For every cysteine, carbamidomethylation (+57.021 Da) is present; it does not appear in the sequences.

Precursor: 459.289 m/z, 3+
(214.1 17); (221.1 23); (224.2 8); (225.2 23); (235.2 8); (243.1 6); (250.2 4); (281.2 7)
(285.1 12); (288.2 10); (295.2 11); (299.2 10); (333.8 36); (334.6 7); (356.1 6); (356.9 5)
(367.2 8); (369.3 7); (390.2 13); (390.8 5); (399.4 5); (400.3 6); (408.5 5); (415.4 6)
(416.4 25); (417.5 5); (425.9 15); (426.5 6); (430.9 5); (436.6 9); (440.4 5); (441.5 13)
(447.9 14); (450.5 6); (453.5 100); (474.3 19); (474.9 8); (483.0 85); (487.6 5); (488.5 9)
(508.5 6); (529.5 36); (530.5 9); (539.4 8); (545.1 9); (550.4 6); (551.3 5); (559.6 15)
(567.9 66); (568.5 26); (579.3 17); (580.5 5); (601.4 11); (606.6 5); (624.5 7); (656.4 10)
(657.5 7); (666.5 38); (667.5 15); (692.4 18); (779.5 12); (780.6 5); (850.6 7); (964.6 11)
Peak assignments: {"288.2": "y2 +LR", "416.4": "y3 +K", "529.5": "y4 +I", "666.5": "y5 +H", "333.8": "y5 2+", "779.5": "y6 +L", "390.2": "y6 2+", "850.6": "y7 +A", "425.9": "y7 2+", "964.6": "y8 +N", "483.0": "y8 2+", "539.4": "y9 2+ +I", "567.9": "y10 2+ +G", "624.5": "y11 2+ +L", "299.2": "b3 +QLG", "545.1": "b10 2+", "601.4": "b11 2+ +L", "224.2": "b2-H2O", "225.2": "b2-NH3", "281.2": "b3-H2O", "579.3": "b6-H2O", "415.4": "b8-H2O 2+", "214.1": "a2", "453.5": "parent-H2O 3+", "417.5": "y3 iso1", "530.5": "y4 iso1", "580.5": "b6-H2O iso1", "667.5": "y5 iso1", "780.6": "y6 iso1"}
Top hit: QLGINALHIKLR
Match confidence: 0.99
Mods: none; Calculated monoisotopic mass: 1374.8460 Da; Cleavages seen: 11 of 11; From protein: Small ribosomal subunit protein uS11 (rps-14, P48150); Location: 88-99; Order taken from the database: none

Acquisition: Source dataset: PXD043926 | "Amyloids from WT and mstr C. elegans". Sample from Caenorhabditis elegans. The sample: strain: N2; genotype: wild type; material: whole worms; time: young adult; extract: amyloid enrichment (water-recovered, NaCl-precipitated insoluble fraction). Proteins were cut into peptides with trypsin. Instrument and fragmentation method: Orbitrap Fusion Lumos, HCD. Low-resolution MS/MS; allow 0.5 m/z on fragment masses.